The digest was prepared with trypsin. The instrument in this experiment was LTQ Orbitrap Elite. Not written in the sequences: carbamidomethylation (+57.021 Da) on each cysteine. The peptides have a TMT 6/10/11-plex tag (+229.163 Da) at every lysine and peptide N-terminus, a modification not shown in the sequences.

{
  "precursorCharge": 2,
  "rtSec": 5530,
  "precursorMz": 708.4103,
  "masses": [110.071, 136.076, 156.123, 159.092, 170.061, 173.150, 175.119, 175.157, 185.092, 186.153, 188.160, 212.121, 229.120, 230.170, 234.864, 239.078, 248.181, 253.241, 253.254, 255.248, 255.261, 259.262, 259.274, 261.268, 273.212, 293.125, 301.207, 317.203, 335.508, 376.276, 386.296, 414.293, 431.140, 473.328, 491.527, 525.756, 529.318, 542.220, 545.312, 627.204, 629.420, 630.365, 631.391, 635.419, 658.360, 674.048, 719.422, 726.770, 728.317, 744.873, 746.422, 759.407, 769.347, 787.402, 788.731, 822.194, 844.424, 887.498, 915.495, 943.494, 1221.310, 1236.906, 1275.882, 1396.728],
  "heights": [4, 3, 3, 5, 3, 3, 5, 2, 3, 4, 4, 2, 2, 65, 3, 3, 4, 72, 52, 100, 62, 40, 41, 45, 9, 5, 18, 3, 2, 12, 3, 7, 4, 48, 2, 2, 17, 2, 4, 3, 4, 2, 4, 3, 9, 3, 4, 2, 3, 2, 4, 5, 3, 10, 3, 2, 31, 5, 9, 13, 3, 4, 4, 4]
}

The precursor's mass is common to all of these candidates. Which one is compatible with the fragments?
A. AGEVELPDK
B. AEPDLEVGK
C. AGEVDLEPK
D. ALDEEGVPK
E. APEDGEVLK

D.

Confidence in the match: near certain, 99%
Interpreted peaks: 230.170: cleaved tag, 473.328: y2, 844.424: b6, 301.207: b1, 529.318: b3, 943.494: b7, 376.276: y1, 787.402: b5, 658.360: b4, 273.212: a1, 915.495: a7, 414.293: b2, 759.407: a5, 887.498: y6, 629.420: y4, 431.140: internal-DEEG, 386.296: a2, 630.365: a4